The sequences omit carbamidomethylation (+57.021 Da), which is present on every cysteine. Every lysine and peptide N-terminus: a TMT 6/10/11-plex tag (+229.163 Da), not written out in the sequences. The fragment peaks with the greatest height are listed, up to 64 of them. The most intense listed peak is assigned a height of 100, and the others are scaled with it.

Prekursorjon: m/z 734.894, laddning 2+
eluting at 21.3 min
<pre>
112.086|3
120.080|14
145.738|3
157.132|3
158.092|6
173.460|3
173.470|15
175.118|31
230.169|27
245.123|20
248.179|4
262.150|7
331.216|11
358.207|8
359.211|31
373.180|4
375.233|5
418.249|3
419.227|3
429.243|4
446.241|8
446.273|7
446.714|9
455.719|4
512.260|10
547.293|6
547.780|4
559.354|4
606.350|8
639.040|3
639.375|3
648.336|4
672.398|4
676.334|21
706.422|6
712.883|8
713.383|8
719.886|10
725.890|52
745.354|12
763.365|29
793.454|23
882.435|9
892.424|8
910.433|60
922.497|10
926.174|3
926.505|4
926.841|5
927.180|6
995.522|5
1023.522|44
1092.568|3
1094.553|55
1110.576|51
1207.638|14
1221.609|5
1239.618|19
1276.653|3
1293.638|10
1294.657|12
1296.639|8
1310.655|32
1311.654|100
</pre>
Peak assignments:
- 112.086: R-NH3 immonium
- 120.080: F immonium
- 158.092: y1-NH3
- 175.118: y1
- 230.169: cleaved tag
- 245.123: y2-NH3
- 262.150: y2
- 331.216: a1
- 358.207: y3-NH3
- 359.211: b1
- 375.233: y3
- 418.249: a2
- 419.227: int SFIA
- 429.243: y4-NH3
- 446.241: b2
- 446.273: y4
- 547.293: b3
- 559.354: y5
- 648.336: a4
- 676.334: b4
- 706.422: y6
- 725.890: precursor-H2O++
- 745.354: b5-H2O
- 763.365: b5
- 793.454: y7
- 882.435: a6
- 892.424: b6-H2O
- 910.433: b6
- 922.497: y8
- 995.522: a7
- 1023.522: b7
- 1092.568: y10-H2O
- 1094.553: b8
- 1110.576: y10
- 1207.638: b9
- 1276.653: b10-H2O
Best hit: ESTESFIAISR [99%]
Molecular formula: C61[13C]4H106N15[15N]O22 | Species: Chaetomium thermophilum | Residues whose order the peaks leave open: none

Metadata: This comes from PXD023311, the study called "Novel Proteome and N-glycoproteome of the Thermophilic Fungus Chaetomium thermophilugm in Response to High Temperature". Taxon: Thermochaetoides thermophila. Conditions of this sample: strain: CGMCC 3.17990; material: mycelium; medium: CCM medium; time: 3 days growth; temperature: 30, 50 and 55 °C mixed in one TMT set; fraction: 14. Proteins were subjected to digestion with trypsin. Instrument used: Q Exactive Plus. Fragmentation used: HCD.